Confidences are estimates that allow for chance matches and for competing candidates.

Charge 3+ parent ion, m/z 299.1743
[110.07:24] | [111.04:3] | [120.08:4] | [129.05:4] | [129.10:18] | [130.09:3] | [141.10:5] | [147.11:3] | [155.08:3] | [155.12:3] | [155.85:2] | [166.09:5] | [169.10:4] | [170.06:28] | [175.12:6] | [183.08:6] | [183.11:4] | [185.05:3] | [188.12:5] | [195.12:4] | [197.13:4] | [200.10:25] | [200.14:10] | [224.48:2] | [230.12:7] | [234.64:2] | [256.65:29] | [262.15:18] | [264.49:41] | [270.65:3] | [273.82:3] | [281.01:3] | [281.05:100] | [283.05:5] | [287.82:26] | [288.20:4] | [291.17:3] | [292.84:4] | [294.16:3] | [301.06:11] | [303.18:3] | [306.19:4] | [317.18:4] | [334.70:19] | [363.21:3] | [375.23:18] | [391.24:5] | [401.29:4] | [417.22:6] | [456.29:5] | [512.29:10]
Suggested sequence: NLGVHISR
Confidence: near certain, 99%
Chemical formula: C38H66N14O11
Precursor mass error: -2.8 ppm
Neutral mass: 894.501 Da
Interpreted peaks: immonium H 110.07, y(1) 175.12, y(3)(2+) 188.12, a(2) 200.14, y(4)(2+) 256.65, y(2) 262.15, internal GVH 294.16, y(5)(2+) 306.19, y(6)(2+) 334.70, y(3) 375.23, y(7)(2+) 391.24, y(4) 512.29

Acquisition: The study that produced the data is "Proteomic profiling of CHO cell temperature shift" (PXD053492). Organism of origin: Cricetulus griseus. Recorded for this sample: strain: CHO-K1 (monoclonal antibody producing); material: cells; medium: SFM-II; treatment: 37 °C (no shift). Proteins were digested with trypsin. Instrument: Orbitrap Eclipse; fragmentation: HCD.